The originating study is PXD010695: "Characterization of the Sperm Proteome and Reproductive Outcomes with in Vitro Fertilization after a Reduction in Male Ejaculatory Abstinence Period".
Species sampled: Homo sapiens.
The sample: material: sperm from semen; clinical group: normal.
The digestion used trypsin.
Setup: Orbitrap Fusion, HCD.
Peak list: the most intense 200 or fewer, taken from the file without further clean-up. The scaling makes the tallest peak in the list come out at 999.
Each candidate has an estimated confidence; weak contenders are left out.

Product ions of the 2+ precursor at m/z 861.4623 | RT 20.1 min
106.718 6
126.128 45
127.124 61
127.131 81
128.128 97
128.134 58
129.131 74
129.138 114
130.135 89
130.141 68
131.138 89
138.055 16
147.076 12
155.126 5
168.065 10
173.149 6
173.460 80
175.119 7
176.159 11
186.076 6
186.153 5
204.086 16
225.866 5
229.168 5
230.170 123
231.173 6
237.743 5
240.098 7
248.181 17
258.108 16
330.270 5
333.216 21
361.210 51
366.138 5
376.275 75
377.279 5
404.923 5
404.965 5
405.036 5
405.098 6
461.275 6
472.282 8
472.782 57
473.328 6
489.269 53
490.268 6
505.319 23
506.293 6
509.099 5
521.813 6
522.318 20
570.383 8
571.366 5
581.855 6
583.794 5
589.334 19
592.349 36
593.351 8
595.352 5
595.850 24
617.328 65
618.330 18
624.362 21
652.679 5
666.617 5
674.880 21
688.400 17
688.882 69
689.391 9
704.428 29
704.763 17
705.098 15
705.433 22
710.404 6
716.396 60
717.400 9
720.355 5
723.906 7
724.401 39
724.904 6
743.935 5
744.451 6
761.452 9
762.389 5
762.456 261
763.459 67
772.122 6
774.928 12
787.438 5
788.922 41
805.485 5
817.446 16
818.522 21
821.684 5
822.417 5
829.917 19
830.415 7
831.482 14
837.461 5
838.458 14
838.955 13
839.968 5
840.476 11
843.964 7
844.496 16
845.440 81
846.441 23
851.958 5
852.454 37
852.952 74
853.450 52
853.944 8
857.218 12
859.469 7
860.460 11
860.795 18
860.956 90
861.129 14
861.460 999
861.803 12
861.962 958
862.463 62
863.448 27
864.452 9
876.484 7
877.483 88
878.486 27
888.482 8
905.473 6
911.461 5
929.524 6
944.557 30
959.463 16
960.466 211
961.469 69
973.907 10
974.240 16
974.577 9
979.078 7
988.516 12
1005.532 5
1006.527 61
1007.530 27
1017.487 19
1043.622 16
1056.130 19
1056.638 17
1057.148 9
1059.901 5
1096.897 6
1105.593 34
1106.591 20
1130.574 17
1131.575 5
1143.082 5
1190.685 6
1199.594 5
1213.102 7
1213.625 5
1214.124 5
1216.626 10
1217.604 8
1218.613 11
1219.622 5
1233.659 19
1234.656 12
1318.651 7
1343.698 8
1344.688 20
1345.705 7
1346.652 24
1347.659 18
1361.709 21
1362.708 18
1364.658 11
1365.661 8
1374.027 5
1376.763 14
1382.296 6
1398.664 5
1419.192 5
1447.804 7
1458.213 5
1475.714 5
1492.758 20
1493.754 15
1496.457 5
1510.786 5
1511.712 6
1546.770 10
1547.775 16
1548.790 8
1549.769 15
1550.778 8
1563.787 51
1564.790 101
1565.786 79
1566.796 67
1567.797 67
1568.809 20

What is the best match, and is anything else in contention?
[TMT6plex]-MQQVEN[Deamidated]GLSEK[TMT6plex]
Confidence in the match: 0.99

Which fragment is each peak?
mz,ion
126.128,reporter ion
127.124,reporter ion
127.131,reporter ion
128.128,reporter ion
128.134,reporter ion
129.131,reporter ion
129.138,reporter ion
130.135,reporter ion
130.141,reporter ion
131.138,reporter ion
230.170,whole tag
231.173,whole tag isotope
333.216,a1+
361.210,b1+
376.275,y1+
377.279,y1+ isotope
461.275,a2+
489.269,b2+
490.268,b2+ isotope
505.319,y2+
589.334,a3+
592.349,y3+
593.351,y3+ isotope
617.328,b3+
618.330,b3+ isotope
688.400,a4+
716.396,b4+
717.400,b4+ isotope
744.451,y5-H2O+
762.456,y5+
763.459,y5+ isotope
817.446,a5+
845.440,b5+
846.441,b5+ isotope
852.454,precursor-H2O++
852.952,precursor-NH3++
853.450,precursor-NH3++ isotope
859.469,y6-H2O+
861.460,precursor++
861.962,precursor++ isotope
862.463,precursor++ 2nd isotope
877.483,y6+
878.486,y6+ isotope
960.466,b6+
961.469,b6+ isotope
988.516,y7-H2O+
1006.527,y7+
1007.530,y7+ isotope
1017.487,b7+
1105.593,y8+
1106.591,y8+ isotope
1130.574,b8+
1131.575,b8+ isotope
1199.594,b9-H2O+
1216.626,y9-NH3+
1217.604,b9+
1218.613,b9+ isotope
1219.622,b9+ 2nd isotope
1233.659,y9+
1234.656,y9+ isotope
1318.651,a10+
1343.698,y10-H2O+
1344.688,y10-NH3+
1346.652,b10+
1347.659,b10+ isotope
1361.709,y10+
1362.708,y10+ isotope

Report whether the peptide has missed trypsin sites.
No missed cleavages.

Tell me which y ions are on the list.
y1, y2, y3, y5, y6, y7, y8, y9 and y10.